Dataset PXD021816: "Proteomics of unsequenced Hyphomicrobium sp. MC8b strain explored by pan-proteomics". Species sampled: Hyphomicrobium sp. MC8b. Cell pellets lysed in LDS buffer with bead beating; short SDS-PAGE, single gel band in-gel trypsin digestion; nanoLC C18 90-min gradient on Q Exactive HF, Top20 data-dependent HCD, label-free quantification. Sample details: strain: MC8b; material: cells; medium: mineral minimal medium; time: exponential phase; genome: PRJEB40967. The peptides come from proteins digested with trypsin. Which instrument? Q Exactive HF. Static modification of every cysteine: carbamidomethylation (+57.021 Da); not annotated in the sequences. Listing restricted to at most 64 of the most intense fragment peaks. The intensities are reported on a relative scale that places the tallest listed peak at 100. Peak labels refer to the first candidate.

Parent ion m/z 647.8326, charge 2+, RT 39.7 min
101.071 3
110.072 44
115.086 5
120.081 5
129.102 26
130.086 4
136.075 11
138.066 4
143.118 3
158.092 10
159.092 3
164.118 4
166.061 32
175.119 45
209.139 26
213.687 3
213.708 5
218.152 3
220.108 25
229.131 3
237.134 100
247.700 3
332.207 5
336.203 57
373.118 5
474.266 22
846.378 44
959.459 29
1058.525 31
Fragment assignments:
imm. H: 110.07
y(1)-NH3: 158.09
y(1): 175.12
a(2): 209.14
b(2): 237.13
b(3): 336.20
PCD internal: 373.12
y(4): 474.27
y(7): 846.38
y(8): 959.46
y(9): 1058.53
Sequence: VHVLPCDLADR
Confidence: 99%
Modifications: only the fixed ones
Error: +0.5 ppm
Explained intensity: 74%
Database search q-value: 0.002
Measured neutral mass: 1293.651 Da